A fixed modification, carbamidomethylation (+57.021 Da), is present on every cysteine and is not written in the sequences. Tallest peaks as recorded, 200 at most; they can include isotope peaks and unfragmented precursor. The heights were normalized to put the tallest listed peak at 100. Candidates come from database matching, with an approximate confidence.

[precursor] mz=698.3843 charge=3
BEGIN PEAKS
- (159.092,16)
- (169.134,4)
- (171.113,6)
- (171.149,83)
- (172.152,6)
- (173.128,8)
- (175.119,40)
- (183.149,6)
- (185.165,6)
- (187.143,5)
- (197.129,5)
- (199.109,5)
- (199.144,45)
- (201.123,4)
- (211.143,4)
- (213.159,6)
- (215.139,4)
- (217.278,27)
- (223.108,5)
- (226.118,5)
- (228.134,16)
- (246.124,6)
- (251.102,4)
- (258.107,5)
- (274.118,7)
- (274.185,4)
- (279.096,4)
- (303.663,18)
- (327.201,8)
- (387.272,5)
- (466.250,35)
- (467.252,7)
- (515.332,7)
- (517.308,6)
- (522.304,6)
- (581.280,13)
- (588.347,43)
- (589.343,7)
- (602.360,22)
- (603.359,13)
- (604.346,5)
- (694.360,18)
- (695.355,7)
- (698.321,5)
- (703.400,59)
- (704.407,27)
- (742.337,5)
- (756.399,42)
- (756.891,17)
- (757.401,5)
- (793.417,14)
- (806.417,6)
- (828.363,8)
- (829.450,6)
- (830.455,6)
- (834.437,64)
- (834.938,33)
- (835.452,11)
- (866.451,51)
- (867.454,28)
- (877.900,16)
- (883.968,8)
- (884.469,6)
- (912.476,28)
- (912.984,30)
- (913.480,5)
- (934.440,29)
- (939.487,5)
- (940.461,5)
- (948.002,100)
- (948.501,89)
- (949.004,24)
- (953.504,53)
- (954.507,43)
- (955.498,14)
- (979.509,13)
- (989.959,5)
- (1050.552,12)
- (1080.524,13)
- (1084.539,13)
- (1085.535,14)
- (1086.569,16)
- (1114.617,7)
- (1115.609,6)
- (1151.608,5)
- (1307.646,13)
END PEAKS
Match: not identified

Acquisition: The analysed material came from Streptococcus mutans serotype C. Sample conditions: material: cytoplasmic membrane; medium: Terleckyj defined medium; genotype: wild type. The peptides result from digestion with trypsin. The instrument was Q Exactive HF.